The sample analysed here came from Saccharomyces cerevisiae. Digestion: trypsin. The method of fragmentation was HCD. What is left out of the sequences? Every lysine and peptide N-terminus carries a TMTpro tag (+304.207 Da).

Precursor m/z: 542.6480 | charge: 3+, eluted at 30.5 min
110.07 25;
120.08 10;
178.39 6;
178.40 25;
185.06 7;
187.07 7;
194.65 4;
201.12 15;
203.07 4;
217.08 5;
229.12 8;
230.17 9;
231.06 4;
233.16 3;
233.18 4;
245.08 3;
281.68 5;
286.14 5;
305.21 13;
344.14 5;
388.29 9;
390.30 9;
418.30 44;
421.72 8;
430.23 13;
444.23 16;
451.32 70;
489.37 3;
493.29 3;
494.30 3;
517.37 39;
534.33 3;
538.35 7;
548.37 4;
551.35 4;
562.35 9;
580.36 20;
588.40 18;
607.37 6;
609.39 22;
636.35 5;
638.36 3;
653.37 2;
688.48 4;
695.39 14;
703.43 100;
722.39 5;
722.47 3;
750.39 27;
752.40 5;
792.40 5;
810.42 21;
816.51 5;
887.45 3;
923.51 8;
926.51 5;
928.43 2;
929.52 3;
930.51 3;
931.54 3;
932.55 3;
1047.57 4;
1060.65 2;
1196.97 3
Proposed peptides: {"LVADIDDEK": "99%"}
Molecular formula: C59[13C]14H122N12[15N]4O24; Mass error: +3.2 ppm; Matched intensity: 62%; Bonds covered: 8 of 8; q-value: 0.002; Source protein: Large ribosomal subunit protein uL24m (MRPL40, P36534); Organism: Saccharomyces cerevisiae; Measured neutral mass: 1624.922 Da
Fragment annotation: 703.43 [b4]; 451.32 [y1]; 418.30 [b1]; 517.37 [b2]; 810.42 [y4]; 580.36 [y2]; 588.40 [b3]; 201.12 [DI-28 internal]; 695.39 [y3]; 305.21 [intact tag]; 562.35 [y2-18]; 390.30 [a1]; 229.12 [DI internal]; 923.51 [y5]; 187.07 [AD internal]; 344.14 [DID internal]; 792.40 [y4-18]; 281.68 [y2-18^2]; 217.08 [DE-28 internal]; 286.14 [VAD internal]; 816.51 [b5]; 203.07 [DD-28 internal]; 231.06 [DD internal]; 245.08 [DE internal]; 932.55 [b6 isotope]; 489.37 [a2]; 931.54 [b6]